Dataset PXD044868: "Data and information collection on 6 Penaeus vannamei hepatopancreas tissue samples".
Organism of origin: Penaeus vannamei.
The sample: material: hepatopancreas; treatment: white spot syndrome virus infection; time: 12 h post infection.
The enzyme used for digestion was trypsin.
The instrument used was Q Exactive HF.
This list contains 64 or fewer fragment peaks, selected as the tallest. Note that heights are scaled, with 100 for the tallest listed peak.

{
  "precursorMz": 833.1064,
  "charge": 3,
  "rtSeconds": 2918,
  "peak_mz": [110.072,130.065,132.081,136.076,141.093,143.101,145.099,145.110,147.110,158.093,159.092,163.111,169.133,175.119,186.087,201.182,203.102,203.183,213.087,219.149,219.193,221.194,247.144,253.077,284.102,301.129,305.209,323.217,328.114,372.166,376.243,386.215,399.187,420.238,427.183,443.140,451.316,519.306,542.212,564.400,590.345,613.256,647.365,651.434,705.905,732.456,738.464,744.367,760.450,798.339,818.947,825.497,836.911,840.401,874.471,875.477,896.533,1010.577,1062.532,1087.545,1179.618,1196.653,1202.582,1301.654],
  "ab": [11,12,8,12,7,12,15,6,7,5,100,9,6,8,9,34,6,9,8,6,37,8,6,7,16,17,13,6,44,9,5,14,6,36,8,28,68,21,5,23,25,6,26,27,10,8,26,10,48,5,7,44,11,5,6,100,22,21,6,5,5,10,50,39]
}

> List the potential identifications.
* (+304.21)-DVAGIDPDDVWNASSSLK(+304.21)	0.99

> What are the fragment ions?
158.093 = int. NA-CO, 159.092 = immonium W, 186.087 = int. NA, 213.087 = int. DP, 301.129 = int. WN, 305.209 = intact tag, 328.114 = int. DPD, 372.166 = int. WNA, 420.238 = b1, 427.183 = int. PDDV, 443.140 = int. DPDD, 451.316 = y1, 519.306 = b2, 564.400 = y2, 590.345 = b3, 613.256 = int. PDDVW, 647.365 = b4, 651.434 = y3, 732.456 = a5, 738.464 = y4, 760.450 = b5, 825.497 = y5, 875.477 = b6, 896.533 = y6, 1010.577 = y7, 1087.545 = b8, 1179.618 = y8-NH3, 1196.653 = y8, 1202.582 = b9, 1301.654 = b10

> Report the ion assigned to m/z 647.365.
m/z 647.365 = b4; the first 4 residues (DVAG), charge 1+.